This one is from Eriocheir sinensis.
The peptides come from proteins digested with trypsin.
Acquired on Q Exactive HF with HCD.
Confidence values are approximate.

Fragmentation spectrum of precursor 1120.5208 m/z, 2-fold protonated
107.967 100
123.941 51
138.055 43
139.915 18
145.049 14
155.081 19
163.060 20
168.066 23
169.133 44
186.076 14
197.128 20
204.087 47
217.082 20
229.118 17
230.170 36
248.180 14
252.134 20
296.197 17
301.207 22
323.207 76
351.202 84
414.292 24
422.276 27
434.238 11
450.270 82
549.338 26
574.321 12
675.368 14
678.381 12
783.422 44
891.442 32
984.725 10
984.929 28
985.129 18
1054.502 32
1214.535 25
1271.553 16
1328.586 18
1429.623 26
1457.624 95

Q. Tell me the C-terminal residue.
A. It is serine (S).

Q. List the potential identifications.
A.
1) (tmt)-AIC(cam)TSEYC(cam)GGEPGPVVVES (99%)

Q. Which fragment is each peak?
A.
217.08 y2-H2O
230.17 cleaved tag
252.13 internal PGP
296.20 internal PVV
301.21 b1
351.20 internal PGPV
414.29 b2
450.27 internal PGPVV
549.34 internal PGPVVV
574.32 b3
675.37 b4
783.42 y8
891.44 b6
1054.50 b7
1214.54 b8
1271.55 b9
1328.59 b10
1429.62 a11
1457.62 b11

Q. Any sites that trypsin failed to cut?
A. No site was missed.

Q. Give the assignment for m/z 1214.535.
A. The peak at m/z 1214.535 is assigned to b8, which represents the first 8 residues (AICTSEYC), charge 1+.